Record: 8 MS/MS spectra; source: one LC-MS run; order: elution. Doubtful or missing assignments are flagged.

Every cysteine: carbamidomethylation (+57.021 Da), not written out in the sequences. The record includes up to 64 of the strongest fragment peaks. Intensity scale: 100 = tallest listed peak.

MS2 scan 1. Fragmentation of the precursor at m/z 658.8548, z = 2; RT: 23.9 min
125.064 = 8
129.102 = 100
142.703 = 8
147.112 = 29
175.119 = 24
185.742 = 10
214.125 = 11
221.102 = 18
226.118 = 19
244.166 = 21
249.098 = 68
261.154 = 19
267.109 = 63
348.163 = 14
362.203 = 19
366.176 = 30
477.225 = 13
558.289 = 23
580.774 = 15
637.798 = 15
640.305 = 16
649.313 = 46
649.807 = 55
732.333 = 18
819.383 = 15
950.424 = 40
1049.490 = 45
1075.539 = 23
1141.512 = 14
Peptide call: no peptide assigned

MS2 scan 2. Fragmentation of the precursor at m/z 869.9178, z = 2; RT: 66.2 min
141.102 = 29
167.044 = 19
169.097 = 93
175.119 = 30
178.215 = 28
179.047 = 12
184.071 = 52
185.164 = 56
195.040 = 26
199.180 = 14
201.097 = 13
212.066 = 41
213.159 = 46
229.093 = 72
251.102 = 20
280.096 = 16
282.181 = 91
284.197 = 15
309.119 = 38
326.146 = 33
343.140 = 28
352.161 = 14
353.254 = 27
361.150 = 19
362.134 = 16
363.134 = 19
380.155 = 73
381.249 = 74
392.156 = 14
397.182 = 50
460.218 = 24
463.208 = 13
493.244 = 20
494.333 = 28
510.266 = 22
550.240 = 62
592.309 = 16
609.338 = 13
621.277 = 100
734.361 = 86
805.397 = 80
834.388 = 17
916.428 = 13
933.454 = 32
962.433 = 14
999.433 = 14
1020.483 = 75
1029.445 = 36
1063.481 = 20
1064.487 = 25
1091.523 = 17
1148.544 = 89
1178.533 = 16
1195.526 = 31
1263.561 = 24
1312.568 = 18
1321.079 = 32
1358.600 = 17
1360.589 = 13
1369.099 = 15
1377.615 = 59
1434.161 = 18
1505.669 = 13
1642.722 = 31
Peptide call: no reliable match
A peptide near this m/z would explain some peaks: NNPAIVIIGNNGQIHYDHQNDGASQALASCQR, 4+, precursor 869.67. Ions: y1 at 175.119, b2 at 229.093, b3 at 326.146, b4 at 397.182, y3 at 463.208, b5 at 510.266, y4 at 550.240, b6 at 609.338, y5 at 621.277, y6 at 734.361, y7 at 805.397, y8 at 933.454, y9 at 1020.483, y10 at 1091.523, y11 at 1148.544, y13 at 1377.615, y14 at 1505.669

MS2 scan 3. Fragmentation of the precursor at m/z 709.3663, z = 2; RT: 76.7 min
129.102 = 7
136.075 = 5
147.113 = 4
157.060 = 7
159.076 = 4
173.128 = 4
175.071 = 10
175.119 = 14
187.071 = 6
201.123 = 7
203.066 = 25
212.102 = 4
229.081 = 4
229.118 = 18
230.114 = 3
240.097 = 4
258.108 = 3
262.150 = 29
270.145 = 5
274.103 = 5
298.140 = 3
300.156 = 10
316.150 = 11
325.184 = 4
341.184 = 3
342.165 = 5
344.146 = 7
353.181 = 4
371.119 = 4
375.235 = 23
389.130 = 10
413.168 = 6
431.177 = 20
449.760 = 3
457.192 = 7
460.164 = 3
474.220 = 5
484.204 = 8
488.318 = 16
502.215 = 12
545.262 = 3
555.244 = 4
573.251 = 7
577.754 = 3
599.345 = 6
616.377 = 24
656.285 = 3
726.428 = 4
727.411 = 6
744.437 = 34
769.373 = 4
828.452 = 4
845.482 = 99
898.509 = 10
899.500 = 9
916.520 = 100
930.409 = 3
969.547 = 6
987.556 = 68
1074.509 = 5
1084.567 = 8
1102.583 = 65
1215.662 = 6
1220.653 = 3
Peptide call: unidentified

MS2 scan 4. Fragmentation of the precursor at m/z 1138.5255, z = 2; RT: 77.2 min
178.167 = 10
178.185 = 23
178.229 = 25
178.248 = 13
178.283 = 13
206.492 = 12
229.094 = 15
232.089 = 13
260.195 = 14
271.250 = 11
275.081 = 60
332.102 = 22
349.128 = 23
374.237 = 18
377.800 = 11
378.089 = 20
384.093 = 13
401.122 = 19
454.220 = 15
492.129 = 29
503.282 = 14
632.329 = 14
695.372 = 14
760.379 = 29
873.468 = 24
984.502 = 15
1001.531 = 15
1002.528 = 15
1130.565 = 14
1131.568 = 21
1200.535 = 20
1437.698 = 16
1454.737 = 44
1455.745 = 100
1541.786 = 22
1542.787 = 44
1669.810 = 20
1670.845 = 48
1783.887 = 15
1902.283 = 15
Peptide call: unknown

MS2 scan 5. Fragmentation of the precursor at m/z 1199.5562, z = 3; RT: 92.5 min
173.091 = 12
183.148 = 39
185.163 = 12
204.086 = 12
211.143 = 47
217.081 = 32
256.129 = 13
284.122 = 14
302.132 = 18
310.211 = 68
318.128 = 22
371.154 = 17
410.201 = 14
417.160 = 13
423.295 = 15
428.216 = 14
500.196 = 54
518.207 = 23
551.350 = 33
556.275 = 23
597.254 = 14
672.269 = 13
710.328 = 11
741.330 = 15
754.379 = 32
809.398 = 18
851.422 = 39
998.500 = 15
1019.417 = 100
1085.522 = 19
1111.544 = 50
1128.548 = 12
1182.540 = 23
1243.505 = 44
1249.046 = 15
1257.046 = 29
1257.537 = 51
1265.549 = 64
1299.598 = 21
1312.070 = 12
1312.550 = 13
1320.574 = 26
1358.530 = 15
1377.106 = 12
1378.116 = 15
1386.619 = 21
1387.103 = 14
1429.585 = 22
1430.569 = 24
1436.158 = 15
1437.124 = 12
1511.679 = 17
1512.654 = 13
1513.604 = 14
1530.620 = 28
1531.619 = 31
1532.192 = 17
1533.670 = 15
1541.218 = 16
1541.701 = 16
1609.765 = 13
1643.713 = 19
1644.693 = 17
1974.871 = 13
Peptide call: unidentified

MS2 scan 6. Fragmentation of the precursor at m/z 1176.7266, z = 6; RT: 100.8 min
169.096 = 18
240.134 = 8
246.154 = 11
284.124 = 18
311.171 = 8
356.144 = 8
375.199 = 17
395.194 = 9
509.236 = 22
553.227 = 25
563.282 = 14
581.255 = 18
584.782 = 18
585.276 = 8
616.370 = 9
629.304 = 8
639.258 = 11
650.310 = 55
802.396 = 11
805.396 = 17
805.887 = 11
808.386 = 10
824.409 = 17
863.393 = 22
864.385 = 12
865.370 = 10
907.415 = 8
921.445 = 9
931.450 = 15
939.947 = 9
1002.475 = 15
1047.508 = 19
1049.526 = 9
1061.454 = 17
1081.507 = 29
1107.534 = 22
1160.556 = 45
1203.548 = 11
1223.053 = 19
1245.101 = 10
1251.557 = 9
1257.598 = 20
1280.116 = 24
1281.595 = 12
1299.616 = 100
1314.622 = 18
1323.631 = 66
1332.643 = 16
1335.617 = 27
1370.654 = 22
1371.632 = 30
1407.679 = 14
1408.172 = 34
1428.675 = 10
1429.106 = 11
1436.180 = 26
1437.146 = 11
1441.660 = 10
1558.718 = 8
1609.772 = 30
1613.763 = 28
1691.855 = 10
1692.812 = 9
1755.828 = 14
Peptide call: unassigned

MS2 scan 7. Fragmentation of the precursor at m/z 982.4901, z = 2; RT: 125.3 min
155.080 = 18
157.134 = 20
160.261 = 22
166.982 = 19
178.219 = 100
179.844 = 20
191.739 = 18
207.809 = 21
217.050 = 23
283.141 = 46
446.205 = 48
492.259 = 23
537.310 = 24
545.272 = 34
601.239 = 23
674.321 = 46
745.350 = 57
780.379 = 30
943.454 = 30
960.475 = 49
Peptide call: VAQM[Oxidation]VEARIQTQEESTK, 30%; alternatively something else, 70%
Interpreted peaks: b4 at 446.205, b5 at 545.272, b6 at 674.321, b7 at 745.350

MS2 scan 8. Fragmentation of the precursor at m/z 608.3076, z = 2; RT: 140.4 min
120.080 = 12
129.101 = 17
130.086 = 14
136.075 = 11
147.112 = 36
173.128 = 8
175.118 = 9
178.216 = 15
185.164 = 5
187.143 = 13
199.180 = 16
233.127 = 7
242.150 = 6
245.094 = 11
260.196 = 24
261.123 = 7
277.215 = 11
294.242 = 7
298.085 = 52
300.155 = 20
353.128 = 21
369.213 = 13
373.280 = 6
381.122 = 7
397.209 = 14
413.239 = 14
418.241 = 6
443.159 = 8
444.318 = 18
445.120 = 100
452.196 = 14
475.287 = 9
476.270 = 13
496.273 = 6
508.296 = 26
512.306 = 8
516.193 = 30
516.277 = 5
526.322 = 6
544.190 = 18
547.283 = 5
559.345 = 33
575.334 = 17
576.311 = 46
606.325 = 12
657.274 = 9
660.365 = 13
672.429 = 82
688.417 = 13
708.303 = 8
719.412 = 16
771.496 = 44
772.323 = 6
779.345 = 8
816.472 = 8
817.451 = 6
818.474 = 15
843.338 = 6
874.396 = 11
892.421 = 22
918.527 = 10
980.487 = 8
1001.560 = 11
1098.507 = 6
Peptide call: unassigned

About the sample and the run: Species: Homo sapiens. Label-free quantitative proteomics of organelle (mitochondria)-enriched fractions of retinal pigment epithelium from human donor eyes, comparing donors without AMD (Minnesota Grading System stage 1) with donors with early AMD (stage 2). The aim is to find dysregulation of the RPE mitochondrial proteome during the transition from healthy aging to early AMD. The sample: material: retinal pigment epithelium, organelle-enriched fraction; clinical group: no AMD (Minnesota Grading System stage 1). enzyme=trypsin. Data were collected on Orbitrap Fusion Lumos.